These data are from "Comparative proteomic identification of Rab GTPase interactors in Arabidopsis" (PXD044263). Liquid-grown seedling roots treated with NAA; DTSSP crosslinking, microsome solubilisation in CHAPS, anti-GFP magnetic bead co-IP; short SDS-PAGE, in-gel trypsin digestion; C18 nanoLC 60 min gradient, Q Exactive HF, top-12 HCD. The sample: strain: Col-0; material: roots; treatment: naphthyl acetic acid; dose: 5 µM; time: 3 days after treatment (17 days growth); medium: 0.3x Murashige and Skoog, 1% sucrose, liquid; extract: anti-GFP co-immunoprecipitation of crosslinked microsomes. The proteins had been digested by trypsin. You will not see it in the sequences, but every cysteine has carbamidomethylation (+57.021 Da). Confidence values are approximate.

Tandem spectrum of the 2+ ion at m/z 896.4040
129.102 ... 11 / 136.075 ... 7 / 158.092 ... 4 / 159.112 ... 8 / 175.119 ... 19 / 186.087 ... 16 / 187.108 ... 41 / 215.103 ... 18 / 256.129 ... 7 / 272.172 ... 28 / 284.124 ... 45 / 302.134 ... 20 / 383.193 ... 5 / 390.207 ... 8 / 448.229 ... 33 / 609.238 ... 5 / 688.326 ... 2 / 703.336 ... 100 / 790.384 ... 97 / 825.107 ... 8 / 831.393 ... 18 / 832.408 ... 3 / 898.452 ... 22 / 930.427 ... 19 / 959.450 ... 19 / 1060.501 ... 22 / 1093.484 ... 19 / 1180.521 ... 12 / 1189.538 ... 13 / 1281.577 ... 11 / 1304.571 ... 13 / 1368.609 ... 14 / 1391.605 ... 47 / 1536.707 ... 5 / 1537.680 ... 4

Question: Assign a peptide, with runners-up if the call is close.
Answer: DVSVSDETQQPSEASGR
Conf.: 99%

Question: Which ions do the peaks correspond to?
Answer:
mz,ion
175.12,y1+
390.21,y4+
703.34,y7+
831.39,y8+
959.45,y9+
1060.50,y10+
1189.54,y11+
1304.57,y12+
1391.61,y13+
215.10,b2+
302.13,b3+
158.09,y1-NH3+
284.12,b3-H2O+
383.19,b4-H2O+
187.11,a2+

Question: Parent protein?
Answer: DENN domain and WD repeat-containing protein SCD1 (SCD1, Q8RXA7), residues 775 to 791; number of other genes with the same peptide: 1.

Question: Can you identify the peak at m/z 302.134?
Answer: Ion b3+ is the peak at m/z 302.134: the first 3 residues (DVS), charge 1+.